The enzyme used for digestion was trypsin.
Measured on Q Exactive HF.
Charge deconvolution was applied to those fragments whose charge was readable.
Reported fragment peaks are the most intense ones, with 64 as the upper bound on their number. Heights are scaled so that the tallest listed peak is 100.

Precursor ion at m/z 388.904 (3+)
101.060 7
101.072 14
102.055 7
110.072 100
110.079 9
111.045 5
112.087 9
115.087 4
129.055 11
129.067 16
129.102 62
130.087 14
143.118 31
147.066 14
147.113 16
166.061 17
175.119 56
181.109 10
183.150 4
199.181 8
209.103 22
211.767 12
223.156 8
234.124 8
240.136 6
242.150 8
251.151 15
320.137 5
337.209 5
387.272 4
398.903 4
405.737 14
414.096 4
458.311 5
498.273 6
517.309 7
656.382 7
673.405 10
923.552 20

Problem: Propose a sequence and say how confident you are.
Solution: AGIIHATIGRR
Estimated confidence: 99%
Other contenders: -

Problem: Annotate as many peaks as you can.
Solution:
- a2, 101.072
- imm H, 110.072
- imm R-NH3, 112.087
- b2, 129.067
- y1, 175.119
- int HA-CO, 181.109
- int HA, 209.103
- int IH-CO, 223.156
- b3, 242.150
- int IH, 251.151
- y6++, 337.209
- y7++, 405.737
- y6-NH3, 656.382
- y6, 673.405
- y8, 923.552

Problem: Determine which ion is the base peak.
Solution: It is imm H at m/z 110.072: the immonium ion of histidine.